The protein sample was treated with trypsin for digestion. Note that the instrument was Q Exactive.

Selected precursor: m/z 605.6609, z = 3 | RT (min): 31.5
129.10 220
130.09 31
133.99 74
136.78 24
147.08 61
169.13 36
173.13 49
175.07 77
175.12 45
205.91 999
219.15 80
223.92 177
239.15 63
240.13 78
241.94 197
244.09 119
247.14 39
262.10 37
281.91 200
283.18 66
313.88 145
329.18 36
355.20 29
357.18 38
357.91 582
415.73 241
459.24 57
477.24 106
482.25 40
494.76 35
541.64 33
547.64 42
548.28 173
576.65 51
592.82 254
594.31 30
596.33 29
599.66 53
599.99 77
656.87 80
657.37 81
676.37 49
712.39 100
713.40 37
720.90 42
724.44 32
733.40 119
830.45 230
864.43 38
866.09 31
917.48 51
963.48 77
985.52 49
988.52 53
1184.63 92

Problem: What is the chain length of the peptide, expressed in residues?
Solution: 18 amino acid residues.

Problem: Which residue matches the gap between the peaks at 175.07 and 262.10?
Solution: Measured gap 87.03 versus residue mass 87.03: a match to serine (S).

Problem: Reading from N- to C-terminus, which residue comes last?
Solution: Residue: arginine (R).

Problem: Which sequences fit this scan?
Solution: SSSLQKPVASPGKASSQR
Probability: 0.99

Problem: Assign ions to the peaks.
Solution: {"y1": 175.12, "y4": 477.24, "y5": 548.28, "y6": 676.37, "y7": 733.40, "y8": 830.45, "y8++": 415.73, "y9": 917.48, "y9++": 459.24, "y10": 988.52, "y10++": 494.76, "y12": 1184.63, "y12++": 592.82, "y13++": 656.87, "y14++": 720.90, "y16+++": 547.64, "y17+++": 576.65, "b2": 175.07, "b3": 262.10, "b10": 985.52, "y14-NH3++": 712.39, "b3-H2O": 244.09, "b4-H2O": 357.18, "a2": 147.08, "parent-H2O+++": 599.66, "parent-NH3+++": 599.99, "int. PGK": 283.18, "int. SLQ": 329.18, "int. PVAS": 355.20, "y13++ 13C": 657.37}